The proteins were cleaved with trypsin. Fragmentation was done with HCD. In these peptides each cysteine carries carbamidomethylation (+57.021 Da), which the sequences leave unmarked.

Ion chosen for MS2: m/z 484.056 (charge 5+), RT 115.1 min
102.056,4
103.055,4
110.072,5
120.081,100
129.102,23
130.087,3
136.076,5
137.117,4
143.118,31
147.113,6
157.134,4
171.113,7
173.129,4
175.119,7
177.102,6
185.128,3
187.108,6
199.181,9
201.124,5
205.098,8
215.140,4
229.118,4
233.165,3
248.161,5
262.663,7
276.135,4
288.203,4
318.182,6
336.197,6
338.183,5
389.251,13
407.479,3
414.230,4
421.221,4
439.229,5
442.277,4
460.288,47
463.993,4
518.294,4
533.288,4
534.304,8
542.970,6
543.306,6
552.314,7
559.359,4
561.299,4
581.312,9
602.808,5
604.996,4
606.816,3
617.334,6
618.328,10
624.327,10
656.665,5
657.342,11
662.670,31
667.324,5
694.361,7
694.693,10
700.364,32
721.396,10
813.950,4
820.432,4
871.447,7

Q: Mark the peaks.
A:
ion	m/z
Imm-E	102.056
Imm-F	120.081
y1-H2O	129.102
y1-NH3	130.087
int. GL-CO	143.118
y1	147.113
int. GL	171.113
a2	177.102
int. LD-CO	201.124
b2	205.098
int. LD	229.118
y2	248.161
b3	318.182
y9(2+)	533.288
y14(3+)	542.970
y14(3+) M+1	543.306
y15(3+)	581.312
b11(2+)	602.808
y10(2+)	606.816
y16(3+)	624.327
y11(2+)	657.342
y17(3+)	662.670
y18(3+)	700.364
y12(2+)	721.396
y14(2+)	813.950

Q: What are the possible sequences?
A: FGLLDEDGKKTFFRGLESQTK
Confidence: very high, 99%

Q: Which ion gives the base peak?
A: The ion Imm-F gives the peak at m/z 120.081; it corresponds to the immonium ion of phenylalanine.

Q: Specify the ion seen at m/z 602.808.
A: The ion b11(2+) gives the peak at m/z 602.808; it corresponds to the first 11 residues (FGLLDEDGKKT), charge 2+.